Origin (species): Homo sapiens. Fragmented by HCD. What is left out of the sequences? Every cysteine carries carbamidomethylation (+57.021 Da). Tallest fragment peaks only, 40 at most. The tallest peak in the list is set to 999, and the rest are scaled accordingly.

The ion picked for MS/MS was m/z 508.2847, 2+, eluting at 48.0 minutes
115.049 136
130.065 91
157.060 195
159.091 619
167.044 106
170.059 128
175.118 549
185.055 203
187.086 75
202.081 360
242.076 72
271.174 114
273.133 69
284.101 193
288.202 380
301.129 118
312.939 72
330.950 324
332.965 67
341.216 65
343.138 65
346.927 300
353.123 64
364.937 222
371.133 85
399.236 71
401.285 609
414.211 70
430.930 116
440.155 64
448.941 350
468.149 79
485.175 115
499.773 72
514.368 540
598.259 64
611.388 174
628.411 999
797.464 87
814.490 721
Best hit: SNWNLLIR
ID confidence: 99%
Elemental formula: C46H74N14O12 | Error: -6.1 ppm | Protein: Coiled-coil domain-containing protein 134 (CCDC134, Q9H6E4) | Position in protein: 134-141 | Protein's organism: Homo sapiens
Peak assignments:
imm W	159.091
y1	175.118
b2-NH3	185.055
b2	202.081
y2-NH3	271.174
internal NW-CO	273.133
y2	288.202
internal NW	301.129
internal NLL	341.216
b3-NH3	371.133
y6-NH3++	399.236
y3	401.285
internal WNL	414.211
b4-NH3	485.175
precursor-NH3++	499.773
y4	514.368
b5-NH3	598.259
y5-NH3	611.388
y5	628.411
y6-NH3	797.464
y6	814.490